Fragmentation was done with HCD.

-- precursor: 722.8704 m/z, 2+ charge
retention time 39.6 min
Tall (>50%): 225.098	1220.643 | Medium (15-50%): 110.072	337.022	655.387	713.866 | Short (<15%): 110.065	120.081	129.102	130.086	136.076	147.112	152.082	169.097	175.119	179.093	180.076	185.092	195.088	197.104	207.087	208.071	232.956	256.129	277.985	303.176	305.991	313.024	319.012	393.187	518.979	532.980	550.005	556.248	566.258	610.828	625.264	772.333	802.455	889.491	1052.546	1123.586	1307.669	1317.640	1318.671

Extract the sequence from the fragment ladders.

Precursor (2+) at m/z 722.8704: neutral mass 1443.726 Da.

y series, C-terminal end first, starting from the mass of water plus a proton (19.018):
y1 175.119: +156.101 = R
y2 303.176: +128.057 = Q
y(n) 655.387: +352.211 = an unresolved gap
y(n) 802.455: +147.068 = F
y(n) 889.491: +87.036 = S
y(n) 1052.546: +163.055 = Y
y(n) 1123.586: +71.040 = A
y(n) 1220.643: +97.057 = P
y(n) 1307.669: +87.026 = S
What is left from the last y ion to MH+: 137.06 = H

b-ion ladder, read starting at the N-terminus, from a single proton (1.007):
b2 225.098: +224.091 = a gap, perhaps H + S
b4 393.187: +168.089 = a gap, perhaps A + P
b5 556.248: +163.061 = Y

The steps fix HSPAYSF[352.211]QR, where a mass stands for residues that they leave open.

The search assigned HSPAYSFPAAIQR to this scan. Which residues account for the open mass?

352.211 = PAAI (calculated 352.211)
Calculated mass 1443.726 Da; observed 1443.726 Da.

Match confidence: almost certain, 99%
What each peak is:
ion	m/z
b2	225.098
y11	1220.643
imm H	110.072
y6	655.387
parent-18^2	713.866
y8	889.491
a2	197.104
y9	1052.546
y1	175.119
y7	802.455
y10	1123.586
y12	1307.669
b5	556.248
y11^2	610.828
internal-PAYSF	566.258
b6-18	625.264
internal-SPA	256.129
b2-18	207.087
imm Y	136.076
internal-SP	185.092
b4	393.187
b7-18	772.333
internal-PA	169.097
y2	303.176
imm F	120.081